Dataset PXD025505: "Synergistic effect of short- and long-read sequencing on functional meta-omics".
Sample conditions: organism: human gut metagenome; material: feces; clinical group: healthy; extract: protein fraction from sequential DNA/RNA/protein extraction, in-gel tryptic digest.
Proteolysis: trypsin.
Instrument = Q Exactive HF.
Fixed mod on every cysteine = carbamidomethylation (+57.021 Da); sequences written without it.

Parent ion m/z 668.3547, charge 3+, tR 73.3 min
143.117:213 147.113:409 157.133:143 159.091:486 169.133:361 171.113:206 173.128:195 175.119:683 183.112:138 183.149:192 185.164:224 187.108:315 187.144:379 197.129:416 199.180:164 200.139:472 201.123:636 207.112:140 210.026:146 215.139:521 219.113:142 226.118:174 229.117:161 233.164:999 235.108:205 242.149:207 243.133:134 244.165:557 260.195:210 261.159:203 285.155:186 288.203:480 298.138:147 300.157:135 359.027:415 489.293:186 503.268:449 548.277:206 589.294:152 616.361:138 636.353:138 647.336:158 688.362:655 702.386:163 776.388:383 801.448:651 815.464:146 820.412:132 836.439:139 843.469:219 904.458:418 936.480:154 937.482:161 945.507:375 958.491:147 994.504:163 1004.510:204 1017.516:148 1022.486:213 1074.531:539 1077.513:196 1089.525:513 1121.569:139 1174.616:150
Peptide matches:
- IRDYIDQANIIVEGDLR (low)
- IRDYIDQANILVEGDLR (low)
Mass alone cannot separate the I and L versions.
Interpreted peaks, assuming the first: 175.119: y1, 288.203: y2, 589.294: y5, 688.362: y6, 801.448: y7, 945.507: y16^2+, 548.277: b4, 776.388: b6, 904.458: b7, 1089.525: b9, 936.480: y16-H2O^2+